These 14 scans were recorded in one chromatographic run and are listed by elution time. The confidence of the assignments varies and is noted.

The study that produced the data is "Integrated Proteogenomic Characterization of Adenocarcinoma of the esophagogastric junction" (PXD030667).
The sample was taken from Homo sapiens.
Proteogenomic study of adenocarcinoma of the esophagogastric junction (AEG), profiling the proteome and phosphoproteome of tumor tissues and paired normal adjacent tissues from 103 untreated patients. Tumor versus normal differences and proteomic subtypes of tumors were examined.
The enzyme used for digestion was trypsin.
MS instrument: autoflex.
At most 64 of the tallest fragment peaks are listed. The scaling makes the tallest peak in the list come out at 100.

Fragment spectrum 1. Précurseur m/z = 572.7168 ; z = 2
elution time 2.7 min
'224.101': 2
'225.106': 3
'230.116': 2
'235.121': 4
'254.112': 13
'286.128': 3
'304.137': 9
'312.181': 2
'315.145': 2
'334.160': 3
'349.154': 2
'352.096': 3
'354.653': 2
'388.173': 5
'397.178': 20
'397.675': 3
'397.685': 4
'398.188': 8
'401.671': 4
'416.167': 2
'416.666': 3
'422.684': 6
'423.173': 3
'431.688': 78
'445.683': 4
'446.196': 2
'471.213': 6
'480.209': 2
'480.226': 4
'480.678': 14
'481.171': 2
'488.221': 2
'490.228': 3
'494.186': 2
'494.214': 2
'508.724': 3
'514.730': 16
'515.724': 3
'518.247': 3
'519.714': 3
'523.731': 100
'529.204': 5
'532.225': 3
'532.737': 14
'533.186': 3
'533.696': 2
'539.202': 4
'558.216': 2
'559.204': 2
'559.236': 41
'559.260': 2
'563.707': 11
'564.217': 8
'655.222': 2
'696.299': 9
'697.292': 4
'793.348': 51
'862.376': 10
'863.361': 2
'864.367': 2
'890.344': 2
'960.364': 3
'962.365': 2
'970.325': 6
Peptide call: SPS(ph)PHSC(cam)HR
Reliability: near certain, 99%
Competing matches: none close
Modified residues: phosphorylation on S3 and carbamidomethylation on C7 | Chemical formula: C42H66N17O17PS | Matched intensity: 71% | Backbone bonds with an ion: 7 of 8 | Neutral mass: 1143.419 Da
Annotated peaks: 523.731 -> p-H3PO4(2+) | 431.688 -> y7-H3PO4(2+) | 793.348 -> y6 | 559.236 -> y4 | 397.178 -> y6(2+) | 480.678 -> y7(2+) | 254.112 -> b3-H3PO4 | 563.707 -> p-H2O(2+) | 862.376 -> y7-H3PO4 | 696.299 -> y5 | 564.217 -> p-NH3(2+) | 970.325 -> b8 | 388.173 -> y6-H2O(2+) | 529.204 -> y8(2+) | 235.121 -> int. PH | 352.096 -> b3 | 960.364 -> y7 | 655.222 -> b6-H2O | 488.221 -> b5-H3PO4 | 480.209 -> y8-H3PO4(2+) | 312.181 -> y2

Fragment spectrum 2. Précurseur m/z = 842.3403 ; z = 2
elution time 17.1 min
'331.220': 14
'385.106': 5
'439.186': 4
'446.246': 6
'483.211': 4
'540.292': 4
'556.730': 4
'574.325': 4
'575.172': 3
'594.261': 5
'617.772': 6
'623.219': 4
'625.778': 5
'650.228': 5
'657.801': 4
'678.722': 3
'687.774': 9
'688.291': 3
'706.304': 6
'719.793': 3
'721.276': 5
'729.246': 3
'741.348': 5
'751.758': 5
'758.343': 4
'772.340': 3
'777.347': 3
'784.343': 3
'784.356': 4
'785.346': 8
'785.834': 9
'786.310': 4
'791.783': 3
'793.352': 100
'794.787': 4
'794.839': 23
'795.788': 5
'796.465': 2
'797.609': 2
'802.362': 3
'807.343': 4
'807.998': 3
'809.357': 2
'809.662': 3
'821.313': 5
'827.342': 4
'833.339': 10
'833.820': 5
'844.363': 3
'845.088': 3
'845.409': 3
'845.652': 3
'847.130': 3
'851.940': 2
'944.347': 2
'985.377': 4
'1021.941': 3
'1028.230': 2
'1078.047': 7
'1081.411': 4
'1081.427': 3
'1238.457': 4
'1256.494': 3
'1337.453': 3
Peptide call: LC(cam)LSEHS(ph)SEDDRR
Reliability: very likely, 85%
Competing matches: LC(cam)LSEHSS(ph)EDDRR (long shot, 10%)
Positional isomers that this scan does not fully resolve.
Modified residues: carbamidomethylation on C2 and phosphorylation on S7 | Chemical formula: C62H103N22O29PS | Matched intensity: 42% | Backbone bonds with an ion: 5 of 12 | Neutral mass: 1682.666 Da
Annotated peaks (top candidate): 793.352 -> p-H3PO4(2+) | 331.220 -> y2 | 833.339 -> p-H2O(2+) | 446.246 -> y3 | 706.304 -> b12-H3PO4(2+) | 833.820 -> p-NH3(2+) | 556.730 -> y9-H3PO4(2+) | 1081.411 -> y8 | 1238.457 -> b10 | 777.347 -> y6 | 944.347 -> y7 | 809.357 -> b7-H3PO4

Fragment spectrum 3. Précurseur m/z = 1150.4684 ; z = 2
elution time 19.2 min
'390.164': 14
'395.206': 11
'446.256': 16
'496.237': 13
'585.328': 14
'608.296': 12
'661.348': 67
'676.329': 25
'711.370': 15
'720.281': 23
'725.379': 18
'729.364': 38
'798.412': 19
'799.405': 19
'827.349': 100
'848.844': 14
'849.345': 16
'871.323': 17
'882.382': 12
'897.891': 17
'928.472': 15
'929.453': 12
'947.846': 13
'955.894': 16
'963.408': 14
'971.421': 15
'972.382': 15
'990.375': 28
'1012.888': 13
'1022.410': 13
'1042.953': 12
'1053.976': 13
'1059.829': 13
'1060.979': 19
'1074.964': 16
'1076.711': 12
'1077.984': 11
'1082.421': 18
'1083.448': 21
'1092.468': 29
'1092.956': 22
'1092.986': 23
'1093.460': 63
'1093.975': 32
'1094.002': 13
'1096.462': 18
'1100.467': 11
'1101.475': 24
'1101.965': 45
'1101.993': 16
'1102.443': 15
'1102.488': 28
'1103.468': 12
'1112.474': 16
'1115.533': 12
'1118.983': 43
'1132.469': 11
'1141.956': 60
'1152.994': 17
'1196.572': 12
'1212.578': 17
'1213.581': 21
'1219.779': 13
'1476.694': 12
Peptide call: M(ox)LENTDNSS(ph)PSTEHSQGLEK
Reliability: likely, 75%
Competing matches: M(ox)LENTDNS(ph)SPSTEHSQGLEK (long shot, 15%)
Positional isomers that this scan does not fully resolve.
Neutral mass: 2298.922 Da
Annotated peaks (top candidate): 661.348 -> y6 | 1141.956 -> p-NH3(2+) | 990.375 -> b9-H3PO4 | 1101.475 -> p-H3PO4(2+) | 720.281 -> b6 | 1213.581 -> y11 M+1 | 798.412 -> y7 | 1212.578 -> y11 | 446.256 -> y4 | 955.894 -> y17(2+) | 971.421 -> y18-H3PO4(2+) | 390.164 -> b3 | 947.846 -> b17-NH3(2+) | 1012.888 -> b18(2+) | 1115.533 -> y10

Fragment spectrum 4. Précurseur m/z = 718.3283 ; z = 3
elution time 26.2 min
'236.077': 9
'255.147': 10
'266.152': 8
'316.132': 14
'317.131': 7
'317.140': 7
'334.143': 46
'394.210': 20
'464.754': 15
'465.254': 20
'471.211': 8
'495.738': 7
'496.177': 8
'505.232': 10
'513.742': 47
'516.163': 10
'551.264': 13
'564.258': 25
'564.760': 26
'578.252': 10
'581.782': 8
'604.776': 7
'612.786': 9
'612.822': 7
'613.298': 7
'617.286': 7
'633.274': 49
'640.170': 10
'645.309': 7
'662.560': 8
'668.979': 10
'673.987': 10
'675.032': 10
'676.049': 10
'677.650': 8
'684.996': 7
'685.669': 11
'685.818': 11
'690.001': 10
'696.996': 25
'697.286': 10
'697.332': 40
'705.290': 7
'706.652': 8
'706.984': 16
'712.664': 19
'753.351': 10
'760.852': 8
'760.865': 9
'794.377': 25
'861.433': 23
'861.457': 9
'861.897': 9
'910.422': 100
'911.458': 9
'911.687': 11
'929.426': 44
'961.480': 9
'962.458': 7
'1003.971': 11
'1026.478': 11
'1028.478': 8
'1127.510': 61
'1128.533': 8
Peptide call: M(ox)SVPGRPAGEEPPAQPPS(ph)PR
Reliability: very likely, 90%
Competing matches: none close
Modified residues: oxidation on M1 and phosphorylation on S18 | Chemical formula: C88H142N27O32PS | Matched intensity: 63% | Backbone bonds with an ion: 6 of 19 | Neutral mass: 2151.963 Da
Annotated peaks: 910.422 -> y17(2+) | 1127.510 -> b11 | 633.274 -> y5 | 513.742 -> y9(2+) | 334.143 -> b3 | 929.426 -> y8 | 697.332 -> p-CH4SO(3+) M+1 | 564.760 -> b11(2+) M+1 | 564.258 -> b11(2+) | 696.996 -> p-CH4SO(3+) | 861.433 -> y17-H3PO4(2+) | 394.210 -> int. PPAQ | 712.664 -> p-NH3(3+) | 464.754 -> y9-H3PO4(2+) | 316.132 -> b3-H2O | 1026.478 -> y9 | 685.669 -> p-H3PO4(3+) | 505.232 -> y9-NH3(2+) | 255.147 -> y2-NH3 | 578.252 -> y10(2+) | 861.897 -> y16(2+) | 612.786 -> b12(2+) | 760.865 -> b15(2+) | 266.152 -> int. PPA | 317.140 -> y5(2+)

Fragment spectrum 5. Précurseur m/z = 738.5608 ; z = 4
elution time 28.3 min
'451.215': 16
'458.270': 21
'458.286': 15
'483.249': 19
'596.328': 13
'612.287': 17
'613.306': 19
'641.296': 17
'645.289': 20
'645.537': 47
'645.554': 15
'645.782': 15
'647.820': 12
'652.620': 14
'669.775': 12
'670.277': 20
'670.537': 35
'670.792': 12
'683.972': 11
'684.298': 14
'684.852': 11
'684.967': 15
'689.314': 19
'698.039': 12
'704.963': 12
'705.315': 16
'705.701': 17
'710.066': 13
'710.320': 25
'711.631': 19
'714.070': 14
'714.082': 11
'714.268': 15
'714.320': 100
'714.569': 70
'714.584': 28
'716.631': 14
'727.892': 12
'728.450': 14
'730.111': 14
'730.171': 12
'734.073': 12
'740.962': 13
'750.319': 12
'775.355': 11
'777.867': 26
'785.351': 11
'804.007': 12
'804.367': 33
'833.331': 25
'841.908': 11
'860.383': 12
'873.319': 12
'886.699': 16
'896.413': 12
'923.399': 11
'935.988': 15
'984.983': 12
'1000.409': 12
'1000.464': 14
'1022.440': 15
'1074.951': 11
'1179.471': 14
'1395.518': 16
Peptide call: FQHEVYPPC(cam)KPDC(cam)DSSLS(ph)EHPVSR
Reliability: toss-up, 40%
Competing matches: FQHEVYPPC(cam)KPDC(cam)DS(ph)SLSEHPVSR (long shot, 25%); FQHEVYPPC(cam)KPDC(cam)DSS(ph)LSEHPVSR (long shot, 20%)
Positional isomers that this scan does not fully resolve.
Neutral mass: 2950.214 Da
Annotated peaks (top candidate): 804.367 -> b6 | 833.331 -> y14(2+) | 458.270 -> y4 | 613.306 -> a5 | 641.296 -> b5 | 451.215 -> b7(2+) | 1022.440 -> b17-NH3(2+) | 714.070 -> p-H3PO4(4+) | 716.631 -> y18(3+) | 734.073 -> p-H2O(4+) | 804.007 -> y20(3+)

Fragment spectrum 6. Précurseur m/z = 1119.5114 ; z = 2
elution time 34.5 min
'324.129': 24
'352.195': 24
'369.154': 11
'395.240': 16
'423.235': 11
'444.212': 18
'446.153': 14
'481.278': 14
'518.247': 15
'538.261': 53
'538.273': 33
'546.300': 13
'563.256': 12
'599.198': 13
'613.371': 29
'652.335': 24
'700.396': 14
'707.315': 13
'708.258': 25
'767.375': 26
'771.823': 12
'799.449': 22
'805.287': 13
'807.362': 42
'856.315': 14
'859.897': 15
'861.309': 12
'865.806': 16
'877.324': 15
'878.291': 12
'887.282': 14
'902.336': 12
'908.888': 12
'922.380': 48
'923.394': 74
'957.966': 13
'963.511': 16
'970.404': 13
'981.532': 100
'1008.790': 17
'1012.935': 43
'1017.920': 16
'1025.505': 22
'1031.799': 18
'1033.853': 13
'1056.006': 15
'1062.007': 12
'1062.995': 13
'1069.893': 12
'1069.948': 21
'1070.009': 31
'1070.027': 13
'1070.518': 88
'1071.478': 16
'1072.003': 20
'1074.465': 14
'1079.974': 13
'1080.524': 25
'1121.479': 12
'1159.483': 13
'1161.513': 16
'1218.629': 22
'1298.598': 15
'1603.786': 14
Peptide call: TLHADPGDDPGT(ph)PSPSPEVIR
Reliability: very likely, 90%
Competing matches: none close
Modified residues: phosphorylation on T12 | Chemical formula: C92H145N26O37P | Matched intensity: 38% | Backbone bonds with an ion: 8 of 20 | Neutral mass: 2237.008 Da
Annotated peaks: 981.532 -> y9 | 1070.518 -> p-H3PO4(2+) | 538.261 -> b5 | 922.380 -> b9 | 807.362 -> b8 | 613.371 -> y5 | 352.195 -> b3 | 324.129 -> int. HAD | 1218.629 -> y12-H3PO4 | 395.240 -> a4 | 963.511 -> y9-H2O | 1298.598 -> y12-H2O | 700.396 -> y6 | 1159.483 -> b12-H3PO4 | 707.315 -> y13-H2O(2+) | 423.235 -> b4

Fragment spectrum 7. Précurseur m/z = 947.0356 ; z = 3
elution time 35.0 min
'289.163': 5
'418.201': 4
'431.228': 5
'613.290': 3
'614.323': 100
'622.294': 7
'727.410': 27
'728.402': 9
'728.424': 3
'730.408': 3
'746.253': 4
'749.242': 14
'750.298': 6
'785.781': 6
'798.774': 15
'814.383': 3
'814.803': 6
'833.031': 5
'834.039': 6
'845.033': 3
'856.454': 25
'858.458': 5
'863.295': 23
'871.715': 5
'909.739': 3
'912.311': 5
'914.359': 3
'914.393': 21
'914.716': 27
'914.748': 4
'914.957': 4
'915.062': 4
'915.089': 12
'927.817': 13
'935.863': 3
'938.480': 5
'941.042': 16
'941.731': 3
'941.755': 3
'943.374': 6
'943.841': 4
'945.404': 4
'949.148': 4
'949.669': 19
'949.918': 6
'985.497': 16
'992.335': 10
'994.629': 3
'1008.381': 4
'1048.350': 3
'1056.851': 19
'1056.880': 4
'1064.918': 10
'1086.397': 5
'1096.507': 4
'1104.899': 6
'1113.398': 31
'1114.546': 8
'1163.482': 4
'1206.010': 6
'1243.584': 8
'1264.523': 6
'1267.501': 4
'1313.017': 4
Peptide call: S(ph)QTTTERDS(ph)DTDVEEEELPVENR
Reliability: long shot, 25%
Competing matches: S(ph)QTTTERDSDT(ph)DVEEEELPVENR (long shot, 20%); S(ph)QTTT(ph)ERDSDTDVEEEELPVENR (long shot, 5%); S(ph)QTT(ph)TERDSDTDVEEEELPVENR (long shot, 5%); another sequence or form (toss-up, 45%)
Positional isomers that this scan does not fully resolve.
Neutral mass: 2838.085 Da
Annotated peaks (top candidate): 614.323 -> y5 | 1113.398 -> b18(2+) | 727.410 -> y6 | 856.454 -> y7 | 863.295 -> b14(2+) | 914.393 -> p-H3PO4(3+) | 1056.851 -> b17(2+) | 985.497 -> y8 | 941.042 -> p-H2O(3+) | 798.774 -> b13(2+) | 749.242 -> b12(2+) | 927.817 -> b15(2+) | 992.335 -> b16(2+) | 1114.546 -> y9 | 1243.584 -> y10 | 622.294 -> y10(2+) | 1104.899 -> b18-NH3(2+) | 289.163 -> y2 | 418.201 -> y3 | 1096.507 -> y9-H2O | 1048.350 -> b17-NH3(2+) | 613.290 -> y10-H2O(2+)

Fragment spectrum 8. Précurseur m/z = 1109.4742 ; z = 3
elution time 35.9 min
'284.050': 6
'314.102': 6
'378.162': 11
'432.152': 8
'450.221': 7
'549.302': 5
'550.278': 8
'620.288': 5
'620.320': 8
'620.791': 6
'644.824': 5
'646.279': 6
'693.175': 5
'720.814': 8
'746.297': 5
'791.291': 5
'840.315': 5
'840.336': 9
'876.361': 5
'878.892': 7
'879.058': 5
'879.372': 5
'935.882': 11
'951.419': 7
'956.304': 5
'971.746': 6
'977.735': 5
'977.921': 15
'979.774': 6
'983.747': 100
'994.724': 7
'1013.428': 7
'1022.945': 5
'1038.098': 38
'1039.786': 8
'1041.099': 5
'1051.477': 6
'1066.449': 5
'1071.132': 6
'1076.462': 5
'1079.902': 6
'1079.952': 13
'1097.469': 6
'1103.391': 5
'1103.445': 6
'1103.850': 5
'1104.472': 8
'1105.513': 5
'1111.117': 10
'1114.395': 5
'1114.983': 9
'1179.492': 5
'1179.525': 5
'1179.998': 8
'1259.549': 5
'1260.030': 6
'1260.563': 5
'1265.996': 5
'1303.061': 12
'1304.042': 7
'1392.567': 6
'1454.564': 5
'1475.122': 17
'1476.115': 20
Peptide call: DVYPSC(cam)SSTTASTVGNSSSHNTASQS(ph)PDFVR
Reliability: toss-up, 45%
Competing matches: DVYPSC(cam)SSTTASTVGNSSSHNTAS(ph)QSPDFVR (long shot, 10%); another sequence or form (toss-up, 45%)
Positional isomers that this scan does not fully resolve.
Neutral mass: 3325.401 Da
Annotated peaks (top candidate): 983.747 -> y28(3+) | 1038.098 -> y29(3+) | 1475.122 -> y28(2+) | 1303.061 -> y25(2+) | 935.882 -> y17(2+) | 378.162 -> b3 | 1114.983 -> y21(2+) | 1013.428 -> b20(2+) | 1071.132 -> y30(3+) | 1259.549 -> y24(2+)

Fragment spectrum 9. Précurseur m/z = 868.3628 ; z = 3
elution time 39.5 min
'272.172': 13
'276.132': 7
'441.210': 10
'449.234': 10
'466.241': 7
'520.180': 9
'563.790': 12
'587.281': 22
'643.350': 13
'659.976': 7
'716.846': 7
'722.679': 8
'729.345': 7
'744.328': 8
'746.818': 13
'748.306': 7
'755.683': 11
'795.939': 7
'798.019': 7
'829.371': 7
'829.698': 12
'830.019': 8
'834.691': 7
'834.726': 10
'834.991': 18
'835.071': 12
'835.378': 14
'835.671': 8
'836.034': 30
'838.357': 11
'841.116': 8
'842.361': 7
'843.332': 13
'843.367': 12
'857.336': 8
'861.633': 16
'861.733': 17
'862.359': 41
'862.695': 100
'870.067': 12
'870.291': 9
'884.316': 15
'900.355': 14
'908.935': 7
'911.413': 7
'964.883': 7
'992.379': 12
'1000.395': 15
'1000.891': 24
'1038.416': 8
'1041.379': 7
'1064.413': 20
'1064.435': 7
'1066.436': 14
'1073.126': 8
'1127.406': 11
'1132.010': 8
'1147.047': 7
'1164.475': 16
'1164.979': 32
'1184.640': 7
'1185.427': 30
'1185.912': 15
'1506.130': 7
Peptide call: QFSIQAEDERES(ph)TDDESNPLGR
Reliability: toss-up, 50%
Competing matches: QFSIQAEDEREST(ph)DDESNPLGR (long shot, 35%); another sequence or form (long shot, 15%)
Positional isomers that this scan does not fully resolve.
Neutral mass: 2602.067 Da
Annotated peaks (top candidate): 862.695 -> p-NH3(3+) | 862.359 -> p-H2O(3+) | 1164.979 -> y20(2+) M+1 | 1000.891 -> y17(2+) M+1 | 587.281 -> b5-NH3 | 1164.475 -> y20(2+) | 1000.395 -> y17(2+) | 900.355 -> y15(2+) | 643.350 -> y6 | 276.132 -> b2 | 964.883 -> y16(2+) | 729.345 -> y13-H3PO4(2+) | 1064.435 -> y18(2+)

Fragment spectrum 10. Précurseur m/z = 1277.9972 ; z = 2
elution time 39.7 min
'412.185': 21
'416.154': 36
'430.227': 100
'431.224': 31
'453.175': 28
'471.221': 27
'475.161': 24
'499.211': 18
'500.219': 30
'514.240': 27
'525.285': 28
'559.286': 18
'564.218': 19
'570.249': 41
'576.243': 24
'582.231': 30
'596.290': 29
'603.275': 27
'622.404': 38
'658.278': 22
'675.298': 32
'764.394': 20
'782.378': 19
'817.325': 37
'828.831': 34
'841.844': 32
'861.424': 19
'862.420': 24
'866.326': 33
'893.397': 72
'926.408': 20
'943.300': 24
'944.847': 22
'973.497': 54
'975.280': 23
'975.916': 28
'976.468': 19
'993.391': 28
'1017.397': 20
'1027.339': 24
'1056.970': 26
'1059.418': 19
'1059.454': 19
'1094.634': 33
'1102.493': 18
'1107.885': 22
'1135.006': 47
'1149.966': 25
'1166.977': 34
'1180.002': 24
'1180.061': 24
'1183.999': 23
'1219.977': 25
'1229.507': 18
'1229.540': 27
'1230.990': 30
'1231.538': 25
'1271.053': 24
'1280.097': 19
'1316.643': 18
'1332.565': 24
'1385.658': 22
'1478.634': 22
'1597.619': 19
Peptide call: TGSPSSSASAC(cam)S(ph)PGGMLSS(ph)AGGAPEGK
Reliability: long shot, 15%
Competing matches: TGSPSSSASAC(cam)S(ph)PGGMLS(ph)SAGGAPEGK (long shot, 10%); TGS(ph)PSSSASAC(cam)S(ph)PGGMLSSAGGAPEGK (long shot, 10%); TGSPSSSAS(ph)AC(cam)S(ph)PGGMLSSAGGAPEGK (long shot, 5%); another sequence or form (toss-up, 60%)
Positional isomers that this scan does not fully resolve.
Neutral mass: 2553.980 Da
Annotated peaks (top candidate): 430.227 -> y4 | 675.298 -> b8 | 993.391 -> b11 | 1149.966 -> y25-H3PO4(2+) | 412.185 -> b5-H2O | 1597.619 -> b17-H2O | 499.211 -> b6-H2O

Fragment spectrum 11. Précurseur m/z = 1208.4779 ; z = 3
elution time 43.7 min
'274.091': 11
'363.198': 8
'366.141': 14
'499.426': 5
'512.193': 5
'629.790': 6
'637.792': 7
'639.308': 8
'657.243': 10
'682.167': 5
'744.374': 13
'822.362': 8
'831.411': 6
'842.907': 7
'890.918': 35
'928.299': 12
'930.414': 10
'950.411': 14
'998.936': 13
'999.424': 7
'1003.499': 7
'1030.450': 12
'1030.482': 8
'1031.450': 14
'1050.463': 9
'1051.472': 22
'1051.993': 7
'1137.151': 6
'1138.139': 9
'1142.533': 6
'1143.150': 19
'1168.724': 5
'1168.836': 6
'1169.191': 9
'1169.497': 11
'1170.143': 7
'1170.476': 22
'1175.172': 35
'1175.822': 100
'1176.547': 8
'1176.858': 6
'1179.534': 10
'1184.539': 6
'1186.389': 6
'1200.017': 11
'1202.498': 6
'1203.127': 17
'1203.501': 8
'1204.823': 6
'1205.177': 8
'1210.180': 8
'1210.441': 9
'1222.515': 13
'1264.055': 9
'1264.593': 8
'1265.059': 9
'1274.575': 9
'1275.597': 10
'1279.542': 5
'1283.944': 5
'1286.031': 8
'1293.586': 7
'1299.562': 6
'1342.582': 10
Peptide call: (ac)-S(ph)S(ph)ENC(cam)FVAENSSLHPESGQENDATSPHFSTR
Reliability: very likely, 85%
Competing matches: another sequence or form (long shot, 15%)
Modified residues: acetylation on the N-terminus, phosphorylation on S1, phosphorylation on S2 and carbamidomethylation on C5 | Chemical formula: C142H213N43O63P2S | Matched intensity: 27% | Backbone bonds with an ion: 9 of 30 | Neutral mass: 3622.412 Da
Annotated peaks: 1175.822 -> p-H3PO4(3+) | 998.936 -> y18(2+) | 744.374 -> y6 | 928.299 -> b7-H3PO4 | 930.414 -> y17(2+) | 1264.055 -> y23(2+) | 363.198 -> y3 | 1003.499 -> y9 | 1299.562 -> y24(2+) | 831.411 -> y7 | 1142.533 -> y21(2+) | 682.167 -> b5-H3PO4

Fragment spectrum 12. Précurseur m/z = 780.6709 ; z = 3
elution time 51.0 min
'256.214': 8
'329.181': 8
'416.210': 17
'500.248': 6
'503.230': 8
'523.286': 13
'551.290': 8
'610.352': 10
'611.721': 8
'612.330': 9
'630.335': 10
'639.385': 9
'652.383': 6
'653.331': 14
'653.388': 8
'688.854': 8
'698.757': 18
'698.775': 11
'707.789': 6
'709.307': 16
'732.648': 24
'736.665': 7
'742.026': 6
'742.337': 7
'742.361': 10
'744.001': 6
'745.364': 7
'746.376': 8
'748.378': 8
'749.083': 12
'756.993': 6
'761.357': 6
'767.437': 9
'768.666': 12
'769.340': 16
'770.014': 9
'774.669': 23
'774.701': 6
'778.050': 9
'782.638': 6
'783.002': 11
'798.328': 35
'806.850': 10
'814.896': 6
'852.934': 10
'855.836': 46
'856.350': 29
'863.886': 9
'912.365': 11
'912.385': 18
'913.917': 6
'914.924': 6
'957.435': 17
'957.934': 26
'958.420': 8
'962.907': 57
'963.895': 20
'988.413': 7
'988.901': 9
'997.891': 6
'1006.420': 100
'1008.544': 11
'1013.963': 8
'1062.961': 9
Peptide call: AGSISTLDSLDFARYS(ph)DDGNR
Reliability: likely, 70%
Competing matches: AGSISTLDS(ph)LDFARYSDDGNR (long shot, 15%); another sequence or form (long shot, 15%)
Positional isomers that this scan does not fully resolve.
Neutral mass: 2338.991 Da
Annotated peaks (top candidate): 1006.420 -> y17(2+) | 962.907 -> y16(2+) | 855.836 -> y14(2+) | 798.328 -> y13(2+) | 957.934 -> y17-H3PO4(2+) M+1 | 774.669 -> p-H2O(3+) | 912.385 -> y15(2+) | 416.210 -> b5 | 957.435 -> y17-H3PO4(2+) | 806.850 -> y14-H3PO4(2+) | 630.335 -> b7 | 1062.961 -> y18(2+) | 612.330 -> b7-H2O | 988.901 -> b18-H2O(2+) | 1013.963 -> y18-H3PO4(2+) | 329.181 -> b4 | 745.364 -> b8 | 997.891 -> y17-NH3(2+) | 756.993 -> y20(3+) | 913.917 -> y16-H3PO4(2+)

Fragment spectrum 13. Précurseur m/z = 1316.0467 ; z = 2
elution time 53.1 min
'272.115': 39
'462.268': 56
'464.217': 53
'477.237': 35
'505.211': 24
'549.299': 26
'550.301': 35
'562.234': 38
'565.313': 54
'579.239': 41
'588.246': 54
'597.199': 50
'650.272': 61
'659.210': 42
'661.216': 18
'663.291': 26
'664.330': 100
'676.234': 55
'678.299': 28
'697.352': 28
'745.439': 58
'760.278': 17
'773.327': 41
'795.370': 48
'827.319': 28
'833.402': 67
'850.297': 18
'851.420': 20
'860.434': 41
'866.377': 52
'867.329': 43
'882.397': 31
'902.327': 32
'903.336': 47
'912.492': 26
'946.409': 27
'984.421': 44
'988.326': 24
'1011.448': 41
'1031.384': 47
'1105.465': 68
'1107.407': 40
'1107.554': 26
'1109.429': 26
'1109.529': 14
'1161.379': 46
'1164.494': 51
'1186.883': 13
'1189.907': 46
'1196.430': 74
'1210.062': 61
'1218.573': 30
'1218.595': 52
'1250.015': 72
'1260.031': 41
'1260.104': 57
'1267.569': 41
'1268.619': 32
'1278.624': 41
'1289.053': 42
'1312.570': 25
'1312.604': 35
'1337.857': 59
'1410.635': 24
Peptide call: (pyro)-QVDS(ph)PSATADADVSDVQSMDSSLSR
Reliability: likely, 75%
Competing matches: (pyro)-QVDSPS(ph)ATADADVSDVQSMDSSLSR (long shot, 10%)
Positional isomers that this scan does not fully resolve.
Neutral mass: 2630.079 Da
Annotated peaks (top candidate): 664.330 -> y6 | 650.272 -> b7-H3PO4 | 462.268 -> y4 | 795.370 -> y7 | 659.210 -> b6-H2O | 579.239 -> b6-H3PO4 | 902.327 -> b9-H2O | 882.397 -> y8 | 549.299 -> y5 | 1410.635 -> y13 | 1109.529 -> y10

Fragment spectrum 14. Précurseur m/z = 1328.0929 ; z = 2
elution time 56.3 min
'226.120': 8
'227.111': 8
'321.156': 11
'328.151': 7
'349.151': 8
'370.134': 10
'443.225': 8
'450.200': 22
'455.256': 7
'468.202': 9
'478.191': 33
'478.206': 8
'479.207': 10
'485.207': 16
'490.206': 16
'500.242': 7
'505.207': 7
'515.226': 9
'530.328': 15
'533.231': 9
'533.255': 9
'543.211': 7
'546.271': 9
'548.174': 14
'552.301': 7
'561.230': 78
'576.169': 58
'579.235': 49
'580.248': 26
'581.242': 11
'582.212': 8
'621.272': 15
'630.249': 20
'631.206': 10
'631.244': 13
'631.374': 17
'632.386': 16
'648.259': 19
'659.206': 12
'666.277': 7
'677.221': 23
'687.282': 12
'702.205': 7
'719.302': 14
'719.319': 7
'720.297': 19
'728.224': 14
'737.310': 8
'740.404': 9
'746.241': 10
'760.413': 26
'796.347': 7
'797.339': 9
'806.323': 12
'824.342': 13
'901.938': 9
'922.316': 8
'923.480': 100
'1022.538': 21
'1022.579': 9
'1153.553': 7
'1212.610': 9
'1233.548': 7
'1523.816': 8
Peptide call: (pyro)-QAS(ph)PETSASPDGSQNLVYETELLR
Reliability: near certain, 99%
Competing matches: none close
Modified residues: cyclisation to pyroglutamate on the N-terminus and phosphorylation on S3 | Chemical formula: C109H172N29O46P | Matched intensity: 46% | Backbone bonds with an ion: 9 of 23 | Neutral mass: 2654.171 Da
Annotated peaks: 923.480 -> y7 | 576.169 -> b5 | 579.235 -> b6-H3PO4 | 478.191 -> b5-H3PO4 | 760.413 -> y6 | 677.221 -> b6 | 1022.538 -> y8 | 631.374 -> y5 | 530.328 -> y4 | 548.174 -> a5 | 824.342 -> b9-H3PO4 | 659.206 -> b6-H2O | 746.241 -> b7-H2O | 901.938 -> y16-H2O(2+) | 349.151 -> b4-H3PO4 | 737.310 -> b8-H3PO4 | 443.225 -> int. SQNL | 922.316 -> b9 | 1153.553 -> y21(2+) | 666.277 -> b7-H3PO4 | 455.256 -> int. QNLV | 328.151 -> int. PET